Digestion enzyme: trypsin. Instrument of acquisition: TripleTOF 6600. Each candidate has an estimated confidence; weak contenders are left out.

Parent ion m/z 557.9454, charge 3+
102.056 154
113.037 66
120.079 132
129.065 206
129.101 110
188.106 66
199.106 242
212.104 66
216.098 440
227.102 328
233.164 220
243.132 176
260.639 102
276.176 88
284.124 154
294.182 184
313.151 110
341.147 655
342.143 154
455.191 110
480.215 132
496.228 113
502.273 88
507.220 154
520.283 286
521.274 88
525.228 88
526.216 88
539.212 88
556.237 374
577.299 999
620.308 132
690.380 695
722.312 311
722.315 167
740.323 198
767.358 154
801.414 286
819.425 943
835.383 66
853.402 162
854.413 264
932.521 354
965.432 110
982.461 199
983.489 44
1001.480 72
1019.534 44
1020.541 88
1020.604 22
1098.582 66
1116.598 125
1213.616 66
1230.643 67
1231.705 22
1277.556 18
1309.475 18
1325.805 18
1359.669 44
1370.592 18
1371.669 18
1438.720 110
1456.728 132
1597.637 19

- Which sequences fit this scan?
  1. TNPENPSIELGPEFK | high, 99%

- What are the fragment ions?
  577.299 [y5], 819.425 [y7], 690.380 [y6], 341.147 [NPE internal], 216.098 [b2], 556.237 [b5], 932.521 [y8], 227.102 [PE internal], 722.312 [b7-18], 520.283 [y4], 801.414 [y7-18], 199.106 [PE-28 internal], 982.461 [b9], 740.323 [b7], 294.182 [y2], 243.132 [IE internal], 853.402 [b8], 102.056 [immonium E], 284.124 [GPE internal], 120.079 [immonium F], 1456.728 [y13], 1116.598 [y10], 129.101 [y1-18], 313.151 [b3], 455.191 [NPEN internal], 965.432 [b9-17], 1438.720 [y13-18], 260.639 [y4(2+)], 502.273 [y4-18], 525.228 [PENPS internal], 539.212 [b5-17], 1230.643 [y11], 188.106 [a2], 212.104 [NP internal], 835.383 [b8-18], 1098.582 [y10-18], 1213.616 [y11-17], 1019.534 [y9], 1359.669 [y12]

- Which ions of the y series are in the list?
  y2, y4, y5, y6, y7, y8, y9, y10, y11, y12 and y13.